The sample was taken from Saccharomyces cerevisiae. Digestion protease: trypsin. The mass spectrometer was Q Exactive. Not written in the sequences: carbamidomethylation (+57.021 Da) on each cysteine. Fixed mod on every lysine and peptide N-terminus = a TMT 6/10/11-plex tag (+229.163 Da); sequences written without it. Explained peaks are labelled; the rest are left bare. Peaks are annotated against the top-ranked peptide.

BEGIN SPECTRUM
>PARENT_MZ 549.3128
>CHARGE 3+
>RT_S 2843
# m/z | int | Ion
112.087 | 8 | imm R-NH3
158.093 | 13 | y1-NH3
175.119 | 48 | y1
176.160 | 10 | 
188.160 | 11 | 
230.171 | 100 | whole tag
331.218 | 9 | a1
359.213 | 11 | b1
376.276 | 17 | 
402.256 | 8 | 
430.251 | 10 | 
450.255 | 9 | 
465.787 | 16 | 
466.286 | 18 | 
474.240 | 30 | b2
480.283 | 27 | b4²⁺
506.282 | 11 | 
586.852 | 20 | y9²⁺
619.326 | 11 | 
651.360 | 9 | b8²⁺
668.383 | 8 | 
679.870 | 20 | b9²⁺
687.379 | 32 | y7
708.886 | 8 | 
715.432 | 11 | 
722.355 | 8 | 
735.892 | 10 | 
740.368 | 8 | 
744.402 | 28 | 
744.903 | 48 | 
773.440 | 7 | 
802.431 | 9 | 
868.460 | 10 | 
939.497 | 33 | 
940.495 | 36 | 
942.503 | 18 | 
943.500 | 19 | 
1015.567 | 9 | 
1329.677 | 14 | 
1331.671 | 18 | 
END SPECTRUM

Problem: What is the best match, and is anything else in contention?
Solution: EDQKPGTSGLR - confident

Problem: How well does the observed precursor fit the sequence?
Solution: The calculated m/z is 549.3140, so the error is -2.1 ppm.

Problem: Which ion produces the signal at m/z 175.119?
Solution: The peak at m/z 175.119 belongs to y1, i.e. the last residue (R), charge 1+.

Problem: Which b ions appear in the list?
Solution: b1, b2, b4, b8 and b9.